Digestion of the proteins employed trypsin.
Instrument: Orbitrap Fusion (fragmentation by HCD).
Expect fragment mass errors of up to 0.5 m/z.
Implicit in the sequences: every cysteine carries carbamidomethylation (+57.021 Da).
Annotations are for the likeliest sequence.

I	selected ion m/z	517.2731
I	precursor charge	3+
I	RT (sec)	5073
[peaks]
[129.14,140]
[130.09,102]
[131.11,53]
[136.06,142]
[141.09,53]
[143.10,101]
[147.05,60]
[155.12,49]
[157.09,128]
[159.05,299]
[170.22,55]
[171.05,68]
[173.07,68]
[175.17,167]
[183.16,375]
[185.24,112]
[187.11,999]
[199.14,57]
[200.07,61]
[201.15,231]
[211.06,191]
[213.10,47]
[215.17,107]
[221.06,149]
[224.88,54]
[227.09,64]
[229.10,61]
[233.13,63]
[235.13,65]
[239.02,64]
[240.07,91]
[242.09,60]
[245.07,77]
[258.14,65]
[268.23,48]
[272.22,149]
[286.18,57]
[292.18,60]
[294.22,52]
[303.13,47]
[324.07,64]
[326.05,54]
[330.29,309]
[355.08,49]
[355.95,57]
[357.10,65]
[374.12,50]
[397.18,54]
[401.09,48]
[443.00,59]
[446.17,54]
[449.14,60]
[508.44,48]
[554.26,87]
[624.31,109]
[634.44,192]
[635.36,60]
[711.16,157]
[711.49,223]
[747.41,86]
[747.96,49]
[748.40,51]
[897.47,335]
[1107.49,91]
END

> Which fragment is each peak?
- 175.17: y1
- 272.22: y2
- 624.31: y6
- 711.49: y7
- 897.47: y8
- 1107.49: y10
- 554.26: y10++
- 215.17: b2
- 330.29: b3
- 157.09: y1-H2O
- 187.11: a2
- 159.05: immonium W

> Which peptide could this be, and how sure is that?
{"TLDIPLWSGSAHPR": 0.99}